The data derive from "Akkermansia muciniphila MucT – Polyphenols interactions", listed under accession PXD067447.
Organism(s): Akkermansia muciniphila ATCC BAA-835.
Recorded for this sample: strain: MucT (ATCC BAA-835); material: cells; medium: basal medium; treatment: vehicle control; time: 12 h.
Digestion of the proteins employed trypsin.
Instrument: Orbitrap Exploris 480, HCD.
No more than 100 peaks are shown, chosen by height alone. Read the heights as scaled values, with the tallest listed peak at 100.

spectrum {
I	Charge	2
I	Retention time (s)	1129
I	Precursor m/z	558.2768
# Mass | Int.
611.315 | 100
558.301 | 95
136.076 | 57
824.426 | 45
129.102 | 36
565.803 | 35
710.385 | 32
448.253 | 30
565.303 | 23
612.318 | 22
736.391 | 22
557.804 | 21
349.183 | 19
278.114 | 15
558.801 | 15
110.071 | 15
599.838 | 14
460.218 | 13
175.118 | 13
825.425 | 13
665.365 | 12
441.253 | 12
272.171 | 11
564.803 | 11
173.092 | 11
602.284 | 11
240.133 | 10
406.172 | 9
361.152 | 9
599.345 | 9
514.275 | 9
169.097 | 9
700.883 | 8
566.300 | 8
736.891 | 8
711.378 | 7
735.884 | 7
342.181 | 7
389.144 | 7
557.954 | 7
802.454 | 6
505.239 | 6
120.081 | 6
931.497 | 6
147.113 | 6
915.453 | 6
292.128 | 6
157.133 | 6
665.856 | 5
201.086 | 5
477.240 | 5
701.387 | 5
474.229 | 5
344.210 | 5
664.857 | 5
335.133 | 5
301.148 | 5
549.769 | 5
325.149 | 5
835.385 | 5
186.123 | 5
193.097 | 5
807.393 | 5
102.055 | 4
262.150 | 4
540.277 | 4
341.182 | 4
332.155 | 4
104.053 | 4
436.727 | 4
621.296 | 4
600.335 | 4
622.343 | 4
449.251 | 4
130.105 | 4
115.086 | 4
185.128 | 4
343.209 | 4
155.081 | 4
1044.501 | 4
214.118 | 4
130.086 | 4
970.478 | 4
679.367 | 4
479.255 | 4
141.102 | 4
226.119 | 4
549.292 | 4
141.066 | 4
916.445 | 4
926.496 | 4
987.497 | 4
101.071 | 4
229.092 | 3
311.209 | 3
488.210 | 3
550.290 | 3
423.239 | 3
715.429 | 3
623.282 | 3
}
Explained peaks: 175.118 (y1) | 262.150 (y2) | 349.183 (y3) | 448.253 (y4) | 611.315 (y5) | 710.385 (y6) | 824.426 (y7) | 987.497 (y8) | 1044.501 (y9) | 292.128 (b3) | 406.172 (b4) | 505.239 (b5) | 332.155 (y3-NH3) | 807.393 (y7-NH3) | 389.144 (b4-NH3) | 488.210 (b5-NH3) | 101.071 (a2) | 549.769 (p-NH3 2+) | 186.123 (int. NV-CO) | 214.118 (int. NV) | 278.114 (int. YN) | 335.133 (int. GYN) | 136.076 (imm. Y) | 449.251 (y4 M+1) | 612.318 (y5 M+1) | 825.425 (y7 M+1)
Leading candidate: AGYNVYVSSR
Confidence: 99%
Not ruled out: none
Molecular formula: C49H74N14O16 | Calculated monoisotopic mass: 1114.5407 Da | Matched intensity: 39% | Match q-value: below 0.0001 | Protein: ATP phosphoribosyltransferase (hisG, B2UR48) | Position in protein: 25-34 | Organism: Akkermansia muciniphila | Measured neutral mass: 1114.539 Da | Residues the ladder does not order: none